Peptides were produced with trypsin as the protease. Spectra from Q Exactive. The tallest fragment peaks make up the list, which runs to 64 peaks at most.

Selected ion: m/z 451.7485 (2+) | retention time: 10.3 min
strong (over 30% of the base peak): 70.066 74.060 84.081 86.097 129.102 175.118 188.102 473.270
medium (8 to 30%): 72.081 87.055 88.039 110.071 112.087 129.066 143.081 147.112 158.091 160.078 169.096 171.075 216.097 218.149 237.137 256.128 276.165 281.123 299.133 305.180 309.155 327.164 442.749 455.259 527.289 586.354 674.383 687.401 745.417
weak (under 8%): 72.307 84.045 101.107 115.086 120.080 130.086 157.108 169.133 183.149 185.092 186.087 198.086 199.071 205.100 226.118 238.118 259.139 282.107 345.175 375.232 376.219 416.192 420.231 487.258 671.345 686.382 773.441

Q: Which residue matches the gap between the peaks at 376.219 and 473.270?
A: The spacing of 97.051 matches proline (P), whose residue mass is 97.053.

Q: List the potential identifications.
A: NTTIPASAK (confident)

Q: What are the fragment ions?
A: imm P 70.066 | imm T 74.060 | imm K-NH3 84.081 | imm L/I 86.097 | a1 87.055 | imm K 101.107 | y1-H2O 129.102 | y1-NH3 130.086 | y1 147.112 | int PA 169.096 | a2 188.102 | b2-H2O 198.086 | b2-NH3 199.071 | b2 216.097 | y2 218.149 | y5^2 237.137 | int PAS-H2O 238.118 | int PAS 256.128 | b3-H2O 299.133 | y3 305.180 | int PASA 327.164 | y4 376.219 | p-H2O^2 442.749 | y5-H2O 455.259 | y5 473.270 | y6 586.354 | y7 687.401

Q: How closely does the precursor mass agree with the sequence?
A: Expected m/z 451.7507; deviation -4.9 ppm.

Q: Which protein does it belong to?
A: Chaperone protein DnaK (dnaK, A0A0K2GIK4), residues 402 to 410.

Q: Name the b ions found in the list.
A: b2.